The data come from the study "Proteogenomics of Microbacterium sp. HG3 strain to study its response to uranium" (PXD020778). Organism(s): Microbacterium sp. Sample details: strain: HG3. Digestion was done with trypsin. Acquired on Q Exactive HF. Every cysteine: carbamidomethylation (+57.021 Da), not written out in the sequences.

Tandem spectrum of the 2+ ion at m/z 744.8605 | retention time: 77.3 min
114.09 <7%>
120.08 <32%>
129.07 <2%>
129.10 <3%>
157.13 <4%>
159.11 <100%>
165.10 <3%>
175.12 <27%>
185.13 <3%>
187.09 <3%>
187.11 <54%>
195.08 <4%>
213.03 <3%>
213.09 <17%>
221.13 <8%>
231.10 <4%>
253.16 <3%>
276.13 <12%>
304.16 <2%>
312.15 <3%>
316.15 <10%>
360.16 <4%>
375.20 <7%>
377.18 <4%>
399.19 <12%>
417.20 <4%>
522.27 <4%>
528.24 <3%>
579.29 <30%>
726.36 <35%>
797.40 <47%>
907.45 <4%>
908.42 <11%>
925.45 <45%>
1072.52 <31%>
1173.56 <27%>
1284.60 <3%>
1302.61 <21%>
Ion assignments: 175.12 (y1 +R) | 304.16 (y2 +E) | 375.20 (y3 +A) | 522.27 (y4 +F) | 579.29 (y5 +G) | 726.36 (y6 +F) | 797.40 (y7 +A) | 925.45 (y8 +Q) | 1072.52 (y9 +F) | 1173.56 (y10 +T) | 1302.61 (y11 +E) | 187.11 (b2 +SV) | 316.15 (b3 +E) | 417.20 (b4 +T) | 907.45 (y8-H2O) | 908.42 (y8-NH3) | 1284.60 (y11-H2O) | 399.19 (b4-H2O) | 159.11 (a2) | 213.09 (int(ET-H2O)) | 231.10 (int(ET)) | 276.13 (int(FQ)) | 377.18 (int(TFQ)) | 120.08 (imm(F))
Best match: SVETFQAFGFAER
Chance of being right: 0.99
PTMs: none | Formula: C68H97N17O21 | Theoretical neutral mass: 1487.7045 Da | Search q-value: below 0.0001